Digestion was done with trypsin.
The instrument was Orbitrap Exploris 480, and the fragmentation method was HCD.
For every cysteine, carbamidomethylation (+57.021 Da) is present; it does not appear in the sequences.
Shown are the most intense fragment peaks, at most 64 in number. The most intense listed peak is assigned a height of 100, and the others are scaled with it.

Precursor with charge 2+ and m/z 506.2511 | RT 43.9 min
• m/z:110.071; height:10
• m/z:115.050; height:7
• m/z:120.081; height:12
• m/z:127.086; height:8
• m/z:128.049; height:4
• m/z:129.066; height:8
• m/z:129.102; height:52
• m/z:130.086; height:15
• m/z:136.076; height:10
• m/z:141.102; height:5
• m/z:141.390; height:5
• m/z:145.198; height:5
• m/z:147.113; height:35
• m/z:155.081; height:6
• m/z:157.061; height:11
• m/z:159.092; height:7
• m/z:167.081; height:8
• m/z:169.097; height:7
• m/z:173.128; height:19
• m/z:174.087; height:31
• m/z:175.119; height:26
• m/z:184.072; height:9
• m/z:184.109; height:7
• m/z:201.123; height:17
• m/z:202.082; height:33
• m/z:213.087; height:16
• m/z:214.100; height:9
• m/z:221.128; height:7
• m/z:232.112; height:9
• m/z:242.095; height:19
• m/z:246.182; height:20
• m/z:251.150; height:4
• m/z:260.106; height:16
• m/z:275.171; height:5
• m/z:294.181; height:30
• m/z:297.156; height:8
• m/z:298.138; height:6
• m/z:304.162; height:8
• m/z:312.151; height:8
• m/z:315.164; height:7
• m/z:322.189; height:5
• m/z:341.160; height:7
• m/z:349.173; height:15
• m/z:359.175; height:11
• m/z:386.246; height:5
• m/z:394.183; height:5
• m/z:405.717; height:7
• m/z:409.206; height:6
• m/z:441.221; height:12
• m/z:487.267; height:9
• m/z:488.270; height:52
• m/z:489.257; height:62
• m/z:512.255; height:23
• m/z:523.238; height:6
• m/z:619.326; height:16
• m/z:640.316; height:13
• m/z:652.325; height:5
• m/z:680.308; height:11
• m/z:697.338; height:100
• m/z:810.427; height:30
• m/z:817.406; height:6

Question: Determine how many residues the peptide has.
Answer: 9 amino acid residues.

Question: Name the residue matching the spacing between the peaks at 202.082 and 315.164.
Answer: That is a gap of 113.082, so it matches leucine or isoleucine (L/I) (residue mass 113.084).

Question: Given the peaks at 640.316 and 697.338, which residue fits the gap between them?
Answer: Difference 57.022, in line with glycine (G) (residue mass 57.021).

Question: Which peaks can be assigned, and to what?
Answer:
175.119 → y1 +R
304.162 → y2 +E
441.221 → y3 +H
512.255 → y4 +A
640.316 → y5 +Q
697.338 → y6 +G
349.173 → y6²⁺
810.427 → y7 +L
405.717 → y7²⁺
202.082 → b2 +NS
315.164 → b3 +L
312.151 → y5-NH3²⁺
680.308 → y6-NH3
184.072 → b2-H2O
297.156 → b3-H2O
298.138 → b3-NH3
174.087 → a2
394.183 → GQAH internal
110.071 → imm H

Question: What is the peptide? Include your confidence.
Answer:
- NSLGQAHER (confidence 0.99)